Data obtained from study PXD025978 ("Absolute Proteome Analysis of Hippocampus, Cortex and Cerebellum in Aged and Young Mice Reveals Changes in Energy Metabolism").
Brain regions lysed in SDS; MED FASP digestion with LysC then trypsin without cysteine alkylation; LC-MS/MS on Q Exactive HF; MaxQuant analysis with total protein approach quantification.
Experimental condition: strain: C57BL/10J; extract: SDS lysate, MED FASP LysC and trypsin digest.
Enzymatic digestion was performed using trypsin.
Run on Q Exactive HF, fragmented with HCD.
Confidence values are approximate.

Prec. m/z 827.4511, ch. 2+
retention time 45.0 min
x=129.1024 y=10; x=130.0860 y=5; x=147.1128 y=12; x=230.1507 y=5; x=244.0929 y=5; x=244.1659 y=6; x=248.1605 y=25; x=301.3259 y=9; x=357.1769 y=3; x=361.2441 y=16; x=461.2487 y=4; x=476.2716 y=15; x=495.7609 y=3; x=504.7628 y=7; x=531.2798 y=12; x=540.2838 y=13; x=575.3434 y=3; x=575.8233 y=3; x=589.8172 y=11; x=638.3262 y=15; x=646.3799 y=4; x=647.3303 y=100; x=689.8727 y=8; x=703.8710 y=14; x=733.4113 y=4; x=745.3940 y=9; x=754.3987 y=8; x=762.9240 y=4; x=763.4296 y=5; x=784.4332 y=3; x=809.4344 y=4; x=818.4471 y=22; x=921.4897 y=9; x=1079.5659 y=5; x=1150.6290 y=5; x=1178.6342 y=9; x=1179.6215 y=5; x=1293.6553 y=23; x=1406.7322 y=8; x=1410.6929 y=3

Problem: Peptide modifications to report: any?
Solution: No, nothing to report.

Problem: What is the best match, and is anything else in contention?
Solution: ENILRASHSAVDITK
Confidence: confident, 99%
Other contenders: none found

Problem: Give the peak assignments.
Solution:
y1-18	129.1024
y1-17	130.0860
y1	147.1128
y2-18	230.1507
b2	244.0929
y2	248.1605
b3	357.1769
y3	361.2441
b8^2	461.2487
y4	476.2716
b9-18^2	495.7609
b9^2	504.7628
b10-18^2	531.2798
b10^2	540.2838
y5	575.3434
b11^2	589.8172
b12-18^2	638.3262
y6	646.3799
b12^2	647.3303
b13^2	703.8710
y7	733.4113
b14-18^2	745.3940
b14^2	754.3987
y14^2	762.9240
y14^2 M+1	763.4296
b7	784.4332
parent-18^2	818.4471
b8	921.4897
b10	1079.5659
a11	1150.6290
b11	1178.6342
b12	1293.6553
b13	1406.7322